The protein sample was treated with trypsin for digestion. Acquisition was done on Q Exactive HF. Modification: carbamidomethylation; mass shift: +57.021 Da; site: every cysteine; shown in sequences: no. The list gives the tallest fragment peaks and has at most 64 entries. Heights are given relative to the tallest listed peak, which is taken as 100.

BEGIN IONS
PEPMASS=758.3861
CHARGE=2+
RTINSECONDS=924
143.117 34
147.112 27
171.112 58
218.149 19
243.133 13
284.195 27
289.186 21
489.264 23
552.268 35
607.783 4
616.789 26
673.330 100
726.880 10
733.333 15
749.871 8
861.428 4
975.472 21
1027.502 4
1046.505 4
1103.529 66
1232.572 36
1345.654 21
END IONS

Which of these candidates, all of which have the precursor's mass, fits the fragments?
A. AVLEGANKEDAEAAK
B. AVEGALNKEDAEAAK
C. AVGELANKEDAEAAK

(A)
In terms of matched b and y ions, the counts are 17 for A, 11 for B and 12 for C.

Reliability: near certain, 99%
Annotated peaks: y13++ 673.33; y11 1103.53; b2 171.11; y12 1232.57; y11++ 552.27; a2 143.12; y1 147.11; b3 284.20; y12++ 616.79; y5 489.26; y13 1345.65; y9 975.47; y3 289.19; y2 218.15; y7 733.33; LE internal 243.13; parent-NH3++ 749.87; b10 1027.50; y12-H2O++ 607.78; y10 1046.51; y8 861.43